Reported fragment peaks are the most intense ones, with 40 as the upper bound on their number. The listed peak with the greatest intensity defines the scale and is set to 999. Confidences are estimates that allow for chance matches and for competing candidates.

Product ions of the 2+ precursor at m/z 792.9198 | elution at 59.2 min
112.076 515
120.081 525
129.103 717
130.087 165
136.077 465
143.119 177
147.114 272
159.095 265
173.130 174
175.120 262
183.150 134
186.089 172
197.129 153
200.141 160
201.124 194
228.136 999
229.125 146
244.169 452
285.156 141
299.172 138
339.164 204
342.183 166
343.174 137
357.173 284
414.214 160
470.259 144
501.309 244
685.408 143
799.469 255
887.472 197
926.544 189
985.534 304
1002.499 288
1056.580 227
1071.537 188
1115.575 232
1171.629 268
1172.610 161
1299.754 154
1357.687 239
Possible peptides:
- AK[Formyl]WDAWNALGSLPK | 50%
- [Formyl]-AKWDAWNALGSLPK | 40%
The fragments leave the site open.
Taxon: Homo sapiens
Precursor neutral mass: 1583.825 Da
Fragment assignments for the first candidate:
112.076 515 ?
120.081 525 ?
129.103 717 y1-H2O
130.087 165 y1-NH3
136.077 465 ?
143.119 177 ?
147.114 272 y1
159.095 265 immonium W
173.130 174 ?
175.120 262 ?
183.150 134 ?
186.089 172 ?
197.129 153 ?
200.141 160 a2
201.124 194 ?
228.136 999 b2
229.125 146 ?
244.169 452 y2
285.156 141 ?
299.172 138 int. NAL
339.164 204 ?
342.183 166 ?
343.174 137 ?
357.173 284 ?
414.214 160 b3
470.259 144 ?
501.309 244 y5
685.408 143 ?
799.469 255 y8
887.472 197 ?
926.544 189 ?
985.534 304 y9
1002.499 288 ?
1056.580 227 y10
1071.537 188 ?
1115.575 232 ?
1171.629 268 y11
1172.610 161 ?
1299.754 154 ?
1357.687 239 y12

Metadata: The sample analysed here came from Homo sapiens. Conditions of this sample: material: kidney biopsy, formalin-fixed paraffin-embedded; clinical group: focal segmental glomerulosclerosis (children). The peptides result from digestion with trypsin. Recorded with HCD fragmentation (instrument: Q Exactive HF).